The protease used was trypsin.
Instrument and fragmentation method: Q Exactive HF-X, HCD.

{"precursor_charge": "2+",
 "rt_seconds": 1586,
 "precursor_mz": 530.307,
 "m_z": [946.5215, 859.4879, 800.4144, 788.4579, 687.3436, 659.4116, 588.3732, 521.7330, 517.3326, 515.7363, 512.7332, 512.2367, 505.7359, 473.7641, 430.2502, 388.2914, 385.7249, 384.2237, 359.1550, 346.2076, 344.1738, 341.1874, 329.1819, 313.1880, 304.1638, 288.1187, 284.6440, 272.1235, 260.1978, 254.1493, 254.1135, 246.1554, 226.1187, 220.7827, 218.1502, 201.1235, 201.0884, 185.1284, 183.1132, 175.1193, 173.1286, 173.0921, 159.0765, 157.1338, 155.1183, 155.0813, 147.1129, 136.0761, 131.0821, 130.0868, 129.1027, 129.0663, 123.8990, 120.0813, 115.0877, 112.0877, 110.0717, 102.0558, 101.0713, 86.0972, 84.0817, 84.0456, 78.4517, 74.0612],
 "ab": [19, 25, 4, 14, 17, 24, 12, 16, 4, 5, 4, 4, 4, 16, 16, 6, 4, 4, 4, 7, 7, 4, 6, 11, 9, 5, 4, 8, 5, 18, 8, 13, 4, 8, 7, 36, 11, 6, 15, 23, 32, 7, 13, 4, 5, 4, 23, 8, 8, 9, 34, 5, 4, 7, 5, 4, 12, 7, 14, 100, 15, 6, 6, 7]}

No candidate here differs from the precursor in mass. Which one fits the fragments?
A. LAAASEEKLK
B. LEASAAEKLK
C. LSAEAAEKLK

Candidate C.

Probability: 99%
Marked peaks: 84.05 Imm-E-H2O, 84.08 Imm-K-NH3, 86.10 Imm-L/I, 102.06 Imm-E, 129.10 y_1-H2O, 130.09 y_1-NH3, 131.08 internal-SA-CO, 147.11 y_1, 159.08 internal-SA, 173.09 internal-AE-CO, 173.13 a_2, 183.11 b_2-H2O, 201.09 internal-AE, 201.12 b_2, 254.11 internal-AEA-H2O, 254.15 b_3-H2O, 260.20 y_2, 272.12 internal-AEA, 288.12 internal-SAE, 329.18 internal-AEK, 359.16 internal-SAEA, 385.72 y_7-H2O^2, 388.29 y_3, 430.25 y_8^2, 473.76 y_9^2, 517.33 y_4, 588.37 y_5, 659.41 y_6, 788.46 y_7, 800.41 b_8, 859.49 y_8, 946.52 y_9